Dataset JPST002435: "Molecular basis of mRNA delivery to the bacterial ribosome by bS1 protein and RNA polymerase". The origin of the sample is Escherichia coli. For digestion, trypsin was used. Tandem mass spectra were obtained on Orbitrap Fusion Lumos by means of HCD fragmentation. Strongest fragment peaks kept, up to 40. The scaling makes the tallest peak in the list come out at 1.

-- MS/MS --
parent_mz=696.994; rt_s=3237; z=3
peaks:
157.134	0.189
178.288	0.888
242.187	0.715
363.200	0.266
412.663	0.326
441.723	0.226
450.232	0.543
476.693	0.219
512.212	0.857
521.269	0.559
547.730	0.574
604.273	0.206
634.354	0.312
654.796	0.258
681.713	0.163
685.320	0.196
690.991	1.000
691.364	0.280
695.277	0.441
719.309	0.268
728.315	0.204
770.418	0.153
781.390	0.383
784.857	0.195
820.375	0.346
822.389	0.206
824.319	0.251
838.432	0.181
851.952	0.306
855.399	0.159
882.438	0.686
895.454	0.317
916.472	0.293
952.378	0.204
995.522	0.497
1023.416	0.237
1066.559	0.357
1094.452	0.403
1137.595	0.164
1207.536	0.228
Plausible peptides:
#1 HQDGDAAEQAALTM(+15.99)IASSTR (confidence 99%)
Cleavages seen: 11 of 19
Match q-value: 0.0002
Protein match: Galactonate operon transcriptional repressor (dgoR, P31460)
Neutral mass: 2087.960 Da
Fragment ions:
mz,ion
363.200,y3
412.663,b8++
441.723,y8++
450.232,y4
476.693,b9++
512.212,b10++
521.269,y5
547.730,b11++
604.273,b12++
634.354,y6
654.796,b13++
690.991,precursor-H2O+++
695.277,b7
719.309,b14-H2O++
728.315,b14++
781.390,y7
784.857,b15++
820.375,b16++
824.319,b8
882.438,y8
952.378,b9
995.522,y9
1023.416,b10
1066.559,y10
1094.452,b11
1137.595,y11
1207.536,b12